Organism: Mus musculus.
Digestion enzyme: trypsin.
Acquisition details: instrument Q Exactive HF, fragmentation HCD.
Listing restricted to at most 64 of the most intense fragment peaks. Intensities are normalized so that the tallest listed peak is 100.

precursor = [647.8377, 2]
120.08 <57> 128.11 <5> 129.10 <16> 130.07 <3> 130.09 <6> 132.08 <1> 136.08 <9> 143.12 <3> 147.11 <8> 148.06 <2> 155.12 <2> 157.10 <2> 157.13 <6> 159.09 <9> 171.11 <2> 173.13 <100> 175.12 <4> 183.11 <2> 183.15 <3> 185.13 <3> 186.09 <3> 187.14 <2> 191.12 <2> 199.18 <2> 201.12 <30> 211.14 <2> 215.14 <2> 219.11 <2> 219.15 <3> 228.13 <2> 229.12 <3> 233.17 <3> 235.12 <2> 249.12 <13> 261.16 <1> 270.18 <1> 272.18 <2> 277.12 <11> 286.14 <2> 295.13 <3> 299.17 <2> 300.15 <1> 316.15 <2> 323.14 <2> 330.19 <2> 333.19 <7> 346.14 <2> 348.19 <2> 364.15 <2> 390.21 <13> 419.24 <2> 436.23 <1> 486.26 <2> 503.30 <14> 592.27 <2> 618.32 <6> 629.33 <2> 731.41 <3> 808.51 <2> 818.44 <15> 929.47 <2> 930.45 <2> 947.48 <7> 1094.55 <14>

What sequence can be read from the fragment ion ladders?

The precursor has m/z 647.8377 and charge 2+, which gives a neutral mass of 1293.661 Da.

y-ion series, C-terminus onward, starting at 19.018 (water plus a proton):
y1 147.11: +128.09 = K
y2 333.19: +186.08 = W
y3 390.21: +57.02 = G
y4 503.30: +113.09 = L/I
y5 618.32: +115.02 = D
y6 731.41: +113.09 = L/I
y7 818.44: +87.03 = S
y8 947.48: +129.04 = E
y9 1094.55: +147.07 = F
Gap from the last y ion to MH+: 200.12 = possibly L/I + S, or T + V (order not shown)

From the N-terminus, the b series, with one proton (1.007) as its origin:
b2 201.12: +200.11 = possibly L/I + S, or T + V (order not shown)
b3 348.19: +147.07 = F

Result: (200.11 Da)FESLDLGWK, incomplete where a mass is shown. Mass does not tell L from I, so L stands for either.

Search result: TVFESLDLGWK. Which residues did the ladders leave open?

TV accounts for the 200.11 gap (calc. 200.116).
Its calculated mass is 1293.661 Da, and the precursor gives 1293.661.

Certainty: 99%
Fragment matches:
mz,ion
120.08,immonium F
129.10,y1-18
130.09,y1-17
143.12,internal LG-28
147.11,y1
159.09,immonium W
171.11,internal LG
173.13,a2
183.11,b2-18
201.12,b2
229.12,internal LD
249.12,internal FE-28
277.12,internal FE
286.14,internal DLG
316.15,internal SLD
333.19,y2
346.14,internal FES-18
348.19,b3
364.15,internal FES
390.21,y3
503.30,y4
618.32,y5
731.41,y6
818.44,y7
929.47,y8-18
930.45,y8-17
947.48,y8
1094.55,y9